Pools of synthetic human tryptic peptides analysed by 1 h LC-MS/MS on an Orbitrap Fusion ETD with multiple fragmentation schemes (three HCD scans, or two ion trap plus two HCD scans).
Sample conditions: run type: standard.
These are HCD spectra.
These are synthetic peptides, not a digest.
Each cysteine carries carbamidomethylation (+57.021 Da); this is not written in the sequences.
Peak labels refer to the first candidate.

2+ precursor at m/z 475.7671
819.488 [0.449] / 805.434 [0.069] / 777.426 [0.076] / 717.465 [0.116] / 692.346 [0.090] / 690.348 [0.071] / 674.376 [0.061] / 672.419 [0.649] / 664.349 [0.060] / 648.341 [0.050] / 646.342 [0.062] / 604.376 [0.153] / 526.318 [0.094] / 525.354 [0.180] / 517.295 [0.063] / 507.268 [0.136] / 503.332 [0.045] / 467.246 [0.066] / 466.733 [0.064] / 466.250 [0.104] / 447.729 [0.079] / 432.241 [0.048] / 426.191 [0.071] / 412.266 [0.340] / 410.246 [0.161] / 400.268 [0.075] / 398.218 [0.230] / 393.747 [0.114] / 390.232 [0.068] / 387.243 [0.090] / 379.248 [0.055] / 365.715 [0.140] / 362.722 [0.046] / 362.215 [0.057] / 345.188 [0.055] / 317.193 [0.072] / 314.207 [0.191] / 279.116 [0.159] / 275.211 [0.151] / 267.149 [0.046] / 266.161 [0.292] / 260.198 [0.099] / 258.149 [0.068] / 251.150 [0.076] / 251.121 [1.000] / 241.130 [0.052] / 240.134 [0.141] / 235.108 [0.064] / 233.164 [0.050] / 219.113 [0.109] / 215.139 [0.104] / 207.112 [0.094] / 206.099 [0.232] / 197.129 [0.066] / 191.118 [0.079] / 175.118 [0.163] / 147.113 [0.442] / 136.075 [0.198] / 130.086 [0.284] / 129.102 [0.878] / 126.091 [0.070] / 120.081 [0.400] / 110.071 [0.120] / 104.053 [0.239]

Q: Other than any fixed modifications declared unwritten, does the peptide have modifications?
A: Modifications to report: none.

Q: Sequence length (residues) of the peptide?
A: It contains 7 residues.

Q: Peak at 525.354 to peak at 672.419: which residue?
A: The distance between the peaks is 147.065, which fits the residue mass of phenylalanine (F), 147.068.

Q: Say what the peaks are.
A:
y(1)	147.113
y(2)	275.211
y(3)	412.266
y(4)	525.354
y(5)	672.419
y(6)	819.488
y(6)^2	410.246
b(2)	279.116
y(1)-H2O	129.102
y(1)-NH3	130.086
a(2)	251.121
internal-IH	251.150
internal-HK	266.161
internal-IHK	379.248
internal-FIH	398.218
internal-FIHK	526.318
immonium M	104.053
immonium H	110.071
immonium F	120.081

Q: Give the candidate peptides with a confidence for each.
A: MFFIHKK [0.99]

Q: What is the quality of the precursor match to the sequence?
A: With a calculated m/z of 475.7677, the error comes to -1.2 ppm.

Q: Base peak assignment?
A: For m/z 251.121, the assignment is a(2): the first 2 residues (MF), charge 1+, minus CO.